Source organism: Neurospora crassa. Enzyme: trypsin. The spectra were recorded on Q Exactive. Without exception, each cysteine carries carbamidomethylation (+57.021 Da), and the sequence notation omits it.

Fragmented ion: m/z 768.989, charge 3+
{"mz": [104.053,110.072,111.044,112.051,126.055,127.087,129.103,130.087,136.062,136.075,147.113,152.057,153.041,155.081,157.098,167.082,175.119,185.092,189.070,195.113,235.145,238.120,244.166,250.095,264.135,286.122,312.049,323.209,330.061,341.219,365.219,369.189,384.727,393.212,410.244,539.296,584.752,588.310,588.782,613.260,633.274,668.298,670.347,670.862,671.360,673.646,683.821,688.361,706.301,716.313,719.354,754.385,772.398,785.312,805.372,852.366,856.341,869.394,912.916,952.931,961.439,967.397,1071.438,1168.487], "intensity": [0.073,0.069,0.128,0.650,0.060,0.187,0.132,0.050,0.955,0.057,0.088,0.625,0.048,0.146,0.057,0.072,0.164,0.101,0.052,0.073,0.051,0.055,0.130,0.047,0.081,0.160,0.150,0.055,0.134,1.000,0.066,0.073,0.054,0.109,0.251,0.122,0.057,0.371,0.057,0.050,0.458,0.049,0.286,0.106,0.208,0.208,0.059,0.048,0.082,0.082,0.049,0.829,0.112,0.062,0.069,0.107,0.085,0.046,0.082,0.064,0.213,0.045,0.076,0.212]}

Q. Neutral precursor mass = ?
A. Subtract 1.00728 from the m/z and multiply the result by 3: 2303.945 Da.

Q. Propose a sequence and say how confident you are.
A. MGPPSQAGDEDRPDPS(ph)PTNTR - near certain

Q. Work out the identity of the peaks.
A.
immonium M	104.053
y1	175.119
b2	189.070
b3	286.122
int DRP	369.189
y5	588.310
y11^2	668.298
y12-H3PO4^2	683.821
y19^3	706.301
y7-H3PO4	754.385
y15-H3PO4^2	805.372
y7	852.366
y8-H3PO4	869.394
y17-H3PO4^2	912.916
y18-H3PO4^2	961.439
y8	967.397